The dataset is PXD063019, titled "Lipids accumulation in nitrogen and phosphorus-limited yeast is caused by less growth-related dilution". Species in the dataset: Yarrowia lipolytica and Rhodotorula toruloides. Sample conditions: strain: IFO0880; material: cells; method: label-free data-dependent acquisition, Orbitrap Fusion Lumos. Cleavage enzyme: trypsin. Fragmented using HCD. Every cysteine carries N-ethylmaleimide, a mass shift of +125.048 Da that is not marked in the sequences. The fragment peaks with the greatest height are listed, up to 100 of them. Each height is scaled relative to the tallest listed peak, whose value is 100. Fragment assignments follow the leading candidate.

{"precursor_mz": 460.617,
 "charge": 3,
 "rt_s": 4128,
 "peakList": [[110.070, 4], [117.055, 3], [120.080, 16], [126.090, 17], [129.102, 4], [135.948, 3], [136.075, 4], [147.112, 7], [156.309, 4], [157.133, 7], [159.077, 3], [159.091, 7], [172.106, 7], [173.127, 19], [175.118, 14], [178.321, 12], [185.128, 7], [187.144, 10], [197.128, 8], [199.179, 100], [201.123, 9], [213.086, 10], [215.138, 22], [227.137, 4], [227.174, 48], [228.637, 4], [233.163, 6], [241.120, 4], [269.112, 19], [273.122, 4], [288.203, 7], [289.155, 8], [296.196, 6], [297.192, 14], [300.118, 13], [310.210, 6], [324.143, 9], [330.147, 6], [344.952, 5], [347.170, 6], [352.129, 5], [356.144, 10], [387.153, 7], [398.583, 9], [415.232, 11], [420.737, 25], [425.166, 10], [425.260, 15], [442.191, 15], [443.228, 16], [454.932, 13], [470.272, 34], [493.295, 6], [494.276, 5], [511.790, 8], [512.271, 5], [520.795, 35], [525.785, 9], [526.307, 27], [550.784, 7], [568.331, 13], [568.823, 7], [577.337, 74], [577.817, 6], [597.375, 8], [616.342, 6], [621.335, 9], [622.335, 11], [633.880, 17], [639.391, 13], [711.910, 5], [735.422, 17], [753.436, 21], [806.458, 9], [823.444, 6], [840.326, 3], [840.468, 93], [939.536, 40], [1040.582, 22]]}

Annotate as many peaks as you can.
110.070 imm H, 173.127 internal-TV-CO, 175.118 y1, 187.144 internal-LT-CO, 197.128 internal-LT-H2O, 199.179 a2, 201.123 internal-TV, 215.138 internal-LT, 227.174 b2, 288.203 y2, 420.737 y7^2+, 425.260 y3, 470.272 y8^2+, 511.790 y9-H2O^2+, 520.795 y9^2+, 526.307 y4, 568.331 y10-H2O^2+, 568.823 y10-NH3^2+, 577.337 y10^2+, 633.880 y11^2+, 639.391 y5, 735.422 y6-H2O, 753.436 y6, 823.444 y7-NH3, 840.468 y7, 939.536 y8, 1040.582 y9

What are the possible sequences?
ILLTVSNLTHLR, confident, 99%